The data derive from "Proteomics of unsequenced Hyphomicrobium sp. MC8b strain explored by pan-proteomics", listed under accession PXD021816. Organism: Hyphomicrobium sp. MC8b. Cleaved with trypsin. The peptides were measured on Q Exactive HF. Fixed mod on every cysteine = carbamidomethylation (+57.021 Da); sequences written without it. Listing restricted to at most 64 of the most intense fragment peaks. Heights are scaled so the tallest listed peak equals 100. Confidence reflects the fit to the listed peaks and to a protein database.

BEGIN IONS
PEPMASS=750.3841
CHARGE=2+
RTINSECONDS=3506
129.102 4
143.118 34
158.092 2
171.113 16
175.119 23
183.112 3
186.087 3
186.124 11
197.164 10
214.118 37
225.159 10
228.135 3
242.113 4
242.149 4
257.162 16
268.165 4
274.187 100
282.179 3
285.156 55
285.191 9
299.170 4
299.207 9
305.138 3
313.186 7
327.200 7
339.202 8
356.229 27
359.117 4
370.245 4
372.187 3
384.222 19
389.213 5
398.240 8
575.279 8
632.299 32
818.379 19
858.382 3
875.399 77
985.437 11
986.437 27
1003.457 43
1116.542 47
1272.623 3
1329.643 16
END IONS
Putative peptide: AIGGVVQGWGGEDVR
Estimated probability: 0.99
Elemental formula: C65H102N20O21
Precursor error: +0.5 ppm
Intensity explained: 75%
Bonds covered: 11 of 14
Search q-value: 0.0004
Protein: Outer membrane protein assembly factor BamA (bamA, A0A1I7NFZ1)
Measured neutral mass: 1498.754 Da
Interpreted peaks: 274.187 y2+, 875.399 y8+, 285.156 int VQG, 1003.457 y9+, 214.118 int GGV, 143.118 int IG-CO, 632.299 y6+, 986.437 y9-NH3+, 175.119 y1+, 818.379 y7+, 384.222 int GVVQ, 171.113 int IG, 257.162 y2-NH3+, 398.240 b5+, 575.279 y5+, 313.186 int GGVV, 327.200 int VVQ, 389.213 y3+, 242.149 b3+, 370.245 a5+, 299.170 b4+, 359.117 int GGED, 186.087 int QG, 228.135 int VQ, 372.187 y3-NH3+, 158.092 y1-NH3+